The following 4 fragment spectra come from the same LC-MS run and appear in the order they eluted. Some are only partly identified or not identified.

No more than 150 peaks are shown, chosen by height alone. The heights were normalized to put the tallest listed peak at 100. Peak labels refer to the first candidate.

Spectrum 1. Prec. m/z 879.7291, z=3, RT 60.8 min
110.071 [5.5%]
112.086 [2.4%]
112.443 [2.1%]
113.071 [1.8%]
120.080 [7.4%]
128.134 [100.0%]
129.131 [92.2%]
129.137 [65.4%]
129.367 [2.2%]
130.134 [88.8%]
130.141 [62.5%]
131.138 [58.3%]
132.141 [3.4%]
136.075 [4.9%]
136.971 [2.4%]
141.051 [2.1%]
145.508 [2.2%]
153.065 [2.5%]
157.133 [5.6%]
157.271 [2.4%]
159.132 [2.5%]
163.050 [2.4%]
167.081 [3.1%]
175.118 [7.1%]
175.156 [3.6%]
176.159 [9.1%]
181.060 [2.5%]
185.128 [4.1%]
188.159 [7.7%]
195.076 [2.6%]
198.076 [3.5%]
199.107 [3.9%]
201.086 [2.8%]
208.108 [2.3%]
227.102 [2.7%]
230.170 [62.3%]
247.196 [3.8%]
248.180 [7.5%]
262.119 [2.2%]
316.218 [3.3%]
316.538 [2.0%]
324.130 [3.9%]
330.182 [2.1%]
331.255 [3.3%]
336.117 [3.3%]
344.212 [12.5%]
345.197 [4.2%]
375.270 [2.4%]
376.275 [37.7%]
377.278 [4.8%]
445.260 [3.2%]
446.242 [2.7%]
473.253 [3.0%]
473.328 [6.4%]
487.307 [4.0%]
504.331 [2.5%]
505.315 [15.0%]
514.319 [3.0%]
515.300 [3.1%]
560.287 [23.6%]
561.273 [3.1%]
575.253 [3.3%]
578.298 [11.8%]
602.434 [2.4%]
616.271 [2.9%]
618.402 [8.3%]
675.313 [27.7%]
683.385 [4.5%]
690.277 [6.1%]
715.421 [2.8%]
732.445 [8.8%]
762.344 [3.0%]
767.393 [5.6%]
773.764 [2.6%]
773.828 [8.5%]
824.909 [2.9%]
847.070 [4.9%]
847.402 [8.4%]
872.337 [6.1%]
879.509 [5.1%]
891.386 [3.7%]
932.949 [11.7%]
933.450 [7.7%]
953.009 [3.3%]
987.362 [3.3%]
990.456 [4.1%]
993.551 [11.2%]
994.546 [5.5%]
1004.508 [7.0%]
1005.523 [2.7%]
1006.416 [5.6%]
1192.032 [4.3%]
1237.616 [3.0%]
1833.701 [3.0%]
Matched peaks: y1 at 376.275 | y2 at 505.315 | y3 at 618.402 | y4 at 732.445 | y6 at 993.551 | y8 at 1237.616 | b1 at 344.212 | b2 at 445.260 | b3 at 560.287 | b4 at 675.313 | y2-H2O at 487.307 | y4-NH3 at 715.421 | y11-H2O(2+) at 767.393 | y12-H2O(2+) at 824.909 | y14-H3PO4(2+) at 932.949 | y15-H3PO4(2+) at 990.456 | b9-H3PO4(2+) at 616.271 | b12-H3PO4(2+) at 773.828 | a1 at 316.218 | parent-H3PO4(3+) at 847.070 | int AE at 201.086 | int NF at 262.119 | Imm-R-NH3 at 112.086 | Imm-F at 120.080 | whole tag at 230.170 | reporter at 128.134 | reporter at 129.131 | reporter at 129.137 | reporter at 130.134 | reporter at 130.141 | reporter at 131.138 | reporter isotope at 132.141 | y1 isotope at 377.278 | parent-H3PO4(3+) isotope at 847.402 | y14-H3PO4(2+) isotope at 933.450 | y6 isotope at 994.546
Candidate peptides:
1. [TMT6plex]-NTDN[Deamidated]S[Phospho]EDSRAEDNFNLEK[TMT6plex] (probable)
Order not shown by the fragments: S5-A10, E11-D12, N13-F14

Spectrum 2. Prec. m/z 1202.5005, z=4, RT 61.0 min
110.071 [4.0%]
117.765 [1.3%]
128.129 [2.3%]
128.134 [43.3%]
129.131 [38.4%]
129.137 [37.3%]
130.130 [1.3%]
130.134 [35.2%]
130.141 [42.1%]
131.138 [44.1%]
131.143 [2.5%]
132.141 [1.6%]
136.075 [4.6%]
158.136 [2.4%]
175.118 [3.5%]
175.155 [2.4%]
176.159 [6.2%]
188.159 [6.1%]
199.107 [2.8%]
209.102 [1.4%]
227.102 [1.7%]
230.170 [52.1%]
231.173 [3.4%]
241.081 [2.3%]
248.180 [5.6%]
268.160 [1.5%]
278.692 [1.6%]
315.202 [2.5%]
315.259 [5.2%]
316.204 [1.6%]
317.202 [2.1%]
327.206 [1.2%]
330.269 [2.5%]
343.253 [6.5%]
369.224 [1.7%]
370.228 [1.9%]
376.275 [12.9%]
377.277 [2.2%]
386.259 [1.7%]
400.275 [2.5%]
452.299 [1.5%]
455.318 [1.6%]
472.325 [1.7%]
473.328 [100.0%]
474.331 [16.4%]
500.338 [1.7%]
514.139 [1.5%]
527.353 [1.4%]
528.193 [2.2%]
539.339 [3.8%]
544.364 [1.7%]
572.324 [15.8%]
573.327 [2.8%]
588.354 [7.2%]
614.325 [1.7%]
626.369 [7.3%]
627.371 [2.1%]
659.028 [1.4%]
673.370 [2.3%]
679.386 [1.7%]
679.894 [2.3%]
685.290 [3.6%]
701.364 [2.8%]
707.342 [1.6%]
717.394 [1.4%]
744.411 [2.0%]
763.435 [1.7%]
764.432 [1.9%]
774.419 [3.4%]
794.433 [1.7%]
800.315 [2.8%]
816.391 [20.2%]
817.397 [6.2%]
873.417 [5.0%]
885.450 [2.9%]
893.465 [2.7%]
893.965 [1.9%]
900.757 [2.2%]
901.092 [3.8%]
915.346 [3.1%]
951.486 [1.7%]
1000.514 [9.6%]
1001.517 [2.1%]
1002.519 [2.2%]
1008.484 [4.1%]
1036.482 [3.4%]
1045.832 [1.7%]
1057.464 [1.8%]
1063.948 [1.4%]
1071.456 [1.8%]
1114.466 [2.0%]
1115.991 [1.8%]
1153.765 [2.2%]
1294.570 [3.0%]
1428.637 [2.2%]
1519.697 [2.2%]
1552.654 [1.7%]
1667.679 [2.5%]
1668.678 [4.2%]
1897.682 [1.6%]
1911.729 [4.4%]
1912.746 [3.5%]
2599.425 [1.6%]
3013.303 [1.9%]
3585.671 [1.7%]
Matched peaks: y1 at 376.275 | y2 at 473.328 | y3 at 588.354 | y5 at 774.419 | y7 at 1000.514 | y8(2+) at 679.386 | y10(2+) at 794.433 | b1 at 343.253 | b2 at 400.275 | b4 at 572.324 | b5 at 701.364 | b6 at 816.391 | b7 at 873.417 | b8 at 1036.482 | b10 at 1294.570 | b12 at 1552.654 | b13 at 1667.679 | y2-H2O at 455.318 | y6-H2O at 885.450 | y12-H3PO4(2+) at 893.465 | y14-H3PO4(2+) at 1008.484 | a1 at 315.259 | a5 at 673.370 | int PE-CO at 199.107 | int PE at 227.102 | int PEADD at 528.193 | int ETEK[TMT6plex] at 717.394 | Imm-Y at 136.075 | whole tag at 230.170 | reporter at 128.129 | reporter at 128.134 | reporter at 129.131 | reporter at 129.137 | reporter at 130.130 | reporter at 130.134 | reporter at 130.141 | reporter at 131.138 | reporter at 131.143 | reporter isotope at 132.141 | whole tag isotope at 231.173 | y1 isotope at 377.277 | y2 isotope at 474.331 | b4 isotope at 573.327 | y8(2+) isotope at 679.894 | b6 isotope at 817.397 | y12-H3PO4(2+) isotope at 893.965 | y7 isotope at 1001.517 | y7 2nd isotope at 1002.519 | b13 isotope at 1668.678
Candidate peptides:
1. [TMT6plex]-LGGDEDGYEEEEDENS[Phospho]RQSEDDDS[Phospho]ETEK[TMT6plex]PEADDPK[TMT6plex] with an M+1 precursor (unlikely)
2. [TMT6plex]-LGGDEDGYEEEEDENSRQS[Phospho]EDDDS[Phospho]ETEK[TMT6plex]PEADDPK[TMT6plex] with an M+1 precursor (unlikely)
3. [TMT6plex]-LGGDEDGYEEEEDEN[Deamidated]S[Phospho]RQSEDDDS[Phospho]ETEK[TMT6plex]PEADDPK[TMT6plex] (unlikely)

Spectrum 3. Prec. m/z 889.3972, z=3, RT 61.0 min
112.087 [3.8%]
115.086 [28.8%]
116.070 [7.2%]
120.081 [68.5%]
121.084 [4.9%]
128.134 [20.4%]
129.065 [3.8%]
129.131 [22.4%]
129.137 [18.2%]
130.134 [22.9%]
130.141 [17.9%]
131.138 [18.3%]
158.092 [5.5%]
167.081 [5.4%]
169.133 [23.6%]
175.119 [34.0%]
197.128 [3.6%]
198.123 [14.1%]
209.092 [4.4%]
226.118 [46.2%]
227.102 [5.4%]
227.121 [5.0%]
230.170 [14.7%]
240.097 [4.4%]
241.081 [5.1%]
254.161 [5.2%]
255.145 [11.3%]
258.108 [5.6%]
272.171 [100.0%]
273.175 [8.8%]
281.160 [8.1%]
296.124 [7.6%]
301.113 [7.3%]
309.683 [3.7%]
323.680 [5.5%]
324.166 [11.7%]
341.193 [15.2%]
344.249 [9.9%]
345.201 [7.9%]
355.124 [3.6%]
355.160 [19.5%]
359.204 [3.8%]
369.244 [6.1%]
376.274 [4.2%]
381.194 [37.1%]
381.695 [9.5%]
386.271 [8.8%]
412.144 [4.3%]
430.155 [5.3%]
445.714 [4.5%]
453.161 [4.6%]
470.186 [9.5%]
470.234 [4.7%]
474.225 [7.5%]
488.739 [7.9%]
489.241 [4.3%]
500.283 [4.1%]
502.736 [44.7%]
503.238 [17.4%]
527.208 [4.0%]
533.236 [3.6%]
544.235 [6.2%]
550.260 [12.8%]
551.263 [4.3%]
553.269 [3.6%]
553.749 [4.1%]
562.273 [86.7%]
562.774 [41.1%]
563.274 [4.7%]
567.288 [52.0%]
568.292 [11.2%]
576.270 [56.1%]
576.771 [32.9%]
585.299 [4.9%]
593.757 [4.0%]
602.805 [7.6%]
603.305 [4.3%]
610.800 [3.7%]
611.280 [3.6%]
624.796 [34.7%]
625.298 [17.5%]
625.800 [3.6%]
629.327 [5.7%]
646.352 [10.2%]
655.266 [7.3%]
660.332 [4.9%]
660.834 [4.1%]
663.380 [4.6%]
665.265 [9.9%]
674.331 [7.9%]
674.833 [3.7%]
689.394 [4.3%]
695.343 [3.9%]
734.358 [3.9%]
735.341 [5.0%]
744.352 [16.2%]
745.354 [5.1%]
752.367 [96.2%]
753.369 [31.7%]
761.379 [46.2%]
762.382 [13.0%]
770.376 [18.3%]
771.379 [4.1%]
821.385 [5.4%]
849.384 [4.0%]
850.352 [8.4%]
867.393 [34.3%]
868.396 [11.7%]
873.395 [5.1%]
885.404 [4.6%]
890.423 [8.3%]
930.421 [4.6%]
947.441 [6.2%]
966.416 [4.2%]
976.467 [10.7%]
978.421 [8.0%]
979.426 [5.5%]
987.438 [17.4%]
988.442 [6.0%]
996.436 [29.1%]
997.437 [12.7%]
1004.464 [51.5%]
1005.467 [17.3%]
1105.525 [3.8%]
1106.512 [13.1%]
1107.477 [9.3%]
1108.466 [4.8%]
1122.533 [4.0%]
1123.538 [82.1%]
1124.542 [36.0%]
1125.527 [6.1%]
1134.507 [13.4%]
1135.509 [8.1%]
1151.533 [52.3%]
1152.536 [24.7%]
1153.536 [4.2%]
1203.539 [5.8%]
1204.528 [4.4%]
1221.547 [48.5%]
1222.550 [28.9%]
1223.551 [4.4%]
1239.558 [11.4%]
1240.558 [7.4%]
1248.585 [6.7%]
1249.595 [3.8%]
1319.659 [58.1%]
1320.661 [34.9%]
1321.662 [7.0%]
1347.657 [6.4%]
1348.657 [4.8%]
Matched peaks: y1 at 175.119 | y2 at 272.171 | y5 at 665.265 | y7 at 850.352 | b1 at 386.271 | b3 at 646.352 | b3(2+) at 323.680 | b4 at 761.379 | b4(2+) at 381.194 | b5(2+) at 445.714 | b6 at 947.441 | b6(2+) at 474.225 | b7 at 1004.464 | b7(2+) at 502.736 | b8 at 1151.533 | b8(2+) at 576.270 | b9 at 1248.585 | b9(2+) at 624.796 | b10 at 1347.657 | b10(2+) at 674.331 | y1-NH3 at 158.092 | y2-H2O at 254.161 | y2-NH3 at 255.145 | y3-H3PO4 at 341.193 | y4-H3PO4 at 470.234 | y5-H3PO4 at 567.288 | y6-H3PO4 at 695.343 | y7-H3PO4 at 752.367 | y8-H3PO4 at 867.393 | y9-H3PO4 at 996.436 | y11-H3PO4 at 1221.547 | y11-H3PO4(2+) at 611.280 | b2-NH3 at 500.283 | b3-NH3 at 629.327 | b4-NH3 at 744.352 | b5-NH3 at 873.395 | b6-NH3 at 930.421 | b7-NH3 at 987.438 | b8-NH3 at 1134.507 | a7 at 976.467 | a8 at 1123.538 | a10 at 1319.659 | int PV-CO at 169.133 | int PV at 197.128 | int PQ-CO at 198.123 | int PE-H2O at 209.092 | int PQ at 226.118 | int PE at 227.102 | int QE-H2O at 240.097 | int QE at 258.108 | int N[Deamidated]GQ at 301.113 | int PQE at 355.160 | int QEN[Deamidated]G at 430.155 | int PQEN[Deamidated] at 470.186 | int PQEN[Deamidated]G at 527.208 | int PQEN[Deamidated]GQ at 655.266 | Imm-R-NH3 at 112.087 | Imm-F at 120.081 | whole tag at 230.170 | reporter at 128.134 | reporter at 129.131 | reporter at 129.137 | reporter at 130.134 | reporter at 130.141 | reporter at 131.138 | Imm-F isotope at 121.084 | int PQ isotope at 227.121 | y2 isotope at 273.175 | b4(2+) isotope at 381.695 | b7(2+) isotope at 503.238 | y5-H3PO4 isotope at 568.292 | b8(2+) isotope at 576.771 | b9(2+) isotope at 625.298 | b9(2+) 2nd isotope at 625.800 | b10(2+) isotope at 674.833 | b4-NH3 isotope at 745.354 | y7-H3PO4 isotope at 753.369 | b4 isotope at 762.382 | y8-H3PO4 isotope at 868.396 | b7-NH3 isotope at 988.442 | y9-H3PO4 isotope at 997.437 | b7 isotope at 1005.467 | a8 isotope at 1124.542 | b8-NH3 isotope at 1135.509 | b8 isotope at 1152.536 | b8 2nd isotope at 1153.536 | y11-H3PO4 isotope at 1222.550 | y11-H3PO4 2nd isotope at 1223.551 | b9 isotope at 1249.595 | a10 isotope at 1320.661 | a10 2nd isotope at 1321.662 | b10 isotope at 1348.657
Candidate peptides:
1. [TMT6plex]-RMEDEGGFPVPQEN[Deamidated]GQPES[Phospho]PR (probable)
Order not shown by the fragments: M2-E3, P11-N14, G15-Q16, P17-S19

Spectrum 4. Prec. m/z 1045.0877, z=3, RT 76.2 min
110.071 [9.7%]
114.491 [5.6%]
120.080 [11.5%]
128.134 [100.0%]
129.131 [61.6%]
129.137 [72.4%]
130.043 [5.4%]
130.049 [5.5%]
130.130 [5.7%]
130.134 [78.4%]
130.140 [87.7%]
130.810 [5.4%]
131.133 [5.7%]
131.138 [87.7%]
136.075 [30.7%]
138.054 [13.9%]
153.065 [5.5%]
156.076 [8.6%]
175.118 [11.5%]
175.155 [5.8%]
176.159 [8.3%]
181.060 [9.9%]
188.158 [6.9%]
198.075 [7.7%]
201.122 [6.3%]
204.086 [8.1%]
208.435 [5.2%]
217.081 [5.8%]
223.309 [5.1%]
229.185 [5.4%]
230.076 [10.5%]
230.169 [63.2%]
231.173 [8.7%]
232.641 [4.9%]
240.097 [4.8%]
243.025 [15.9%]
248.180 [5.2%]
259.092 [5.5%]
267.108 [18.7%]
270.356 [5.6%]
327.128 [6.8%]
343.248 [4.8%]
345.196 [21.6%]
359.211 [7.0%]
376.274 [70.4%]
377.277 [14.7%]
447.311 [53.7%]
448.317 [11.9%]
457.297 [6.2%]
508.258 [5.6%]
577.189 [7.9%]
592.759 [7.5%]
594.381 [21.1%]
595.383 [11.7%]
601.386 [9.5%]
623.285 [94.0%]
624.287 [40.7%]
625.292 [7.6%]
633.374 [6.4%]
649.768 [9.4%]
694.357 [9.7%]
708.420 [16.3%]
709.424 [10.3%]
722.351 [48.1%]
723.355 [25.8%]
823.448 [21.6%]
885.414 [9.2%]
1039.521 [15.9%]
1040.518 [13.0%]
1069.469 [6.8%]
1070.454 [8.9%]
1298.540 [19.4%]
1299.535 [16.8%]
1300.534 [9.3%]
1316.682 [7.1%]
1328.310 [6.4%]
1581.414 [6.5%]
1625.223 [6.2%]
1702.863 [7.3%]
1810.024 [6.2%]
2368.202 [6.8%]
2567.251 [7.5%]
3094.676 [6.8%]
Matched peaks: y1 at 376.274 | y2 at 447.311 | y3 at 594.381 | y4 at 708.420 | y5 at 823.448 | y7 at 1039.521 | b1 at 345.196 | b2 at 508.258 | b3 at 623.285 | b4 at 722.351 | b5 at 885.414 | b7-H3PO4 at 1069.469 | b9-H3PO4 at 1298.540 | a4 at 694.357 | int ES at 217.081 | int DN at 230.076 | Imm-F at 120.080 | Imm-Y at 136.075 | whole tag at 230.169 | reporter at 128.134 | reporter at 129.131 | reporter at 129.137 | reporter at 130.130 | reporter at 130.134 | reporter at 130.140 | reporter at 131.133 | reporter at 131.138 | whole tag isotope at 231.173 | y1 isotope at 377.277 | y2 isotope at 448.317 | y3 isotope at 595.383 | b3 isotope at 624.287 | b3 2nd isotope at 625.292 | y4 isotope at 709.424 | b4 isotope at 723.355 | y7 isotope at 1040.518 | b9-H3PO4 isotope at 1299.535 | b9-H3PO4 2nd isotope at 1300.534
Candidate peptides:
1. [TMT6plex]-DYDVYS[Phospho]DNDIC[Carbamidomethyl]S[Phospho]QESEDNFAK[TMT6plex] with an M+1 precursor (probable)
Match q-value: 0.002
Order not shown by the fragments: S6-E14, S15-E16

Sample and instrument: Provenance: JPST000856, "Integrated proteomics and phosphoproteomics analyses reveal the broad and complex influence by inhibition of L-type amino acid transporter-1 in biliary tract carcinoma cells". Organism of origin: Homo sapiens. Peptides were produced with trypsin as the protease. Which instrument? Q Exactive.